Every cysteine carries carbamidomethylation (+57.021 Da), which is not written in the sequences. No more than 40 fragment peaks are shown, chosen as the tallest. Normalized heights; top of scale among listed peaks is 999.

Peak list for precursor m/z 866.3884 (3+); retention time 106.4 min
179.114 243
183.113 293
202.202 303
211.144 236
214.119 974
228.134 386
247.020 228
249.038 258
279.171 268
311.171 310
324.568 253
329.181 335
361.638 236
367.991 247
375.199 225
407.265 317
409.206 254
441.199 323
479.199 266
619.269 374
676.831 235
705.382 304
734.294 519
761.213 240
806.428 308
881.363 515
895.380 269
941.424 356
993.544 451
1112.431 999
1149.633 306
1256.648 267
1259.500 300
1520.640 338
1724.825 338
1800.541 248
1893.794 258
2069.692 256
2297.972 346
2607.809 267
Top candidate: LNGTDPEDVIVNAFACFDEDGNGK
Estimated probability: 90%
Modified residues: only the fixed ones
Chemical formula: C110H165N29O42S
Monoisotopic mass: 2596.1388 Da
Mass error: +1.8 ppm
Stretches of unproven order: L1-N2, G3-V9, I10-A13, A15-C16, E19-D20, G21-K24
Annotation: y4 = 375.199 | y6 = 619.269 | y7 = 734.294 | y8 = 881.363 | y10 = 1112.431 | y11 = 1259.500 | b2 = 228.134 | b9 = 941.424 | int. PEDV = 441.199

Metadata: The proteins were cleaved with trypsin. Note that the instrument was Q Exactive.